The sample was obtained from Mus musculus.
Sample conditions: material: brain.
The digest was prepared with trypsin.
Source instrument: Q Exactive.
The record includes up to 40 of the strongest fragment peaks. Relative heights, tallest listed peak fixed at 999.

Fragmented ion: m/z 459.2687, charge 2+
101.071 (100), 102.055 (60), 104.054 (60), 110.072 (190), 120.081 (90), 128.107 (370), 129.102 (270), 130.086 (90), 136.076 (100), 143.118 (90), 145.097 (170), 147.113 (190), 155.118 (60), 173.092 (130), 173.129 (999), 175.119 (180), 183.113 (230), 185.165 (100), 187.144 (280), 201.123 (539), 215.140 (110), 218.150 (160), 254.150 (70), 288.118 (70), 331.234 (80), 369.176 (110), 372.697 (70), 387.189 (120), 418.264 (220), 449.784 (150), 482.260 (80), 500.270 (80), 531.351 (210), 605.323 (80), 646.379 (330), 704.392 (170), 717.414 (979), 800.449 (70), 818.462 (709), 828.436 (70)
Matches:
#1 VTADISLAK [likely, 65%]
#2 VTADLSLAK [long shot, 30%]
The I/L forms fit the peaks equally well.
Measured neutral mass: 916.523 Da
Fragment matches (first sequence):
- y1, 147.113
- y2, 218.150
- y3, 331.234
- y4, 418.264
- y5, 531.351
- y6, 646.379
- y7, 717.414
- y8, 818.462
- b2, 201.123
- b4, 387.189
- b5, 500.270
- y1-H2O, 129.102
- y1-NH3, 130.086
- y8-H2O, 800.449
- b2-H2O, 183.113
- b3-H2O, 254.150
- b4-H2O, 369.176
- b5-H2O, 482.260
- a2, 173.129
- internal-TA-CO, 145.097
- internal-TA, 173.092
- internal-TAD, 288.118